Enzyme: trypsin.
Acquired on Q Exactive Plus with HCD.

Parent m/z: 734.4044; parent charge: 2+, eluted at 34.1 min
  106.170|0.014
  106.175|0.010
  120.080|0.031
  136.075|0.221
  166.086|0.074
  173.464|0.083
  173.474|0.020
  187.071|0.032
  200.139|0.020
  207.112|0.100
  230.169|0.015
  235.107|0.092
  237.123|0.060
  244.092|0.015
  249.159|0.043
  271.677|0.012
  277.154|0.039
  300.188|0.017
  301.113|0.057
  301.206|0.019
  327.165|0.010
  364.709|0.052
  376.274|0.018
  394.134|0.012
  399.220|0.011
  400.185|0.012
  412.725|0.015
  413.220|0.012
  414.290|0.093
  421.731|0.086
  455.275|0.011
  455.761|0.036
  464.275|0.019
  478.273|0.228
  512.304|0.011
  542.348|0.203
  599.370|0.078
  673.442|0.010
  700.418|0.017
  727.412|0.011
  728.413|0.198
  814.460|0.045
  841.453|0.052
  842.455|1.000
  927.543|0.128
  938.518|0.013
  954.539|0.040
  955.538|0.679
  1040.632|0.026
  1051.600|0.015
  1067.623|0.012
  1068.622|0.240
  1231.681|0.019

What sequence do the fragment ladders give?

Taking the precursor at m/z 734.4044 with its charge of 2+, we get a neutral mass of 1466.794 Da.

From a start of water plus a proton (19.018), the y ions read from the C-terminal end:
y1 166.086: +147.068 = F
y2 237.123: +71.037 = A
y3 400.185: +163.062 = Y
Gap between the last y ion and the whole peptide (MH+): 1067.62 = an unresolved gap

We read the b series from the N-terminus, starting from a proton (1.007):
b1 301.206: +300.199 = A with the terminal +229.16
b2 414.290: +113.084 = L/I
b3 542.348: +128.058 = Q
b4 599.370: +57.022 = G
b5 728.413: +129.043 = E
b6 842.455: +114.042 = N
b7 955.538: +113.083 = L/I
b8 1068.622: +113.084 = L/I
b9 1231.681: +163.059 = Y
Gap between the last b ion and the whole peptide (MH+, less water): 218.11 = a gap consistent with A + F

The match is [TMT6plex]-AIQGENIIYAF (calculated mass 1466.797 Da). The mass differences alone cannot distinguish L from I.

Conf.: confident
Assigned peaks: 842.455 = b6 | 955.538 = b7 | 1068.622 = b8 | 136.075 = Y immonium | 542.348 = b3 | 728.413 = b5 | 927.543 = a7 | 207.112 = int YA-CO | 414.290 = b2 | 235.107 = int YA | 599.370 = b4 | 166.086 = y1 | 237.123 = y2 | 301.113 = int GEN | 814.460 = a6 | 249.159 = int IY-CO | 277.154 = int IY | 187.071 = int GE | 120.080 = F immonium | 1040.632 = a8 | 1231.681 = b9 | 301.206 = b1 | 700.418 = a5 | 230.169 = cleaved tag | 1051.600 = b8-NH3 | 244.092 = int EN | 938.518 = b7-NH3 | 400.185 = y3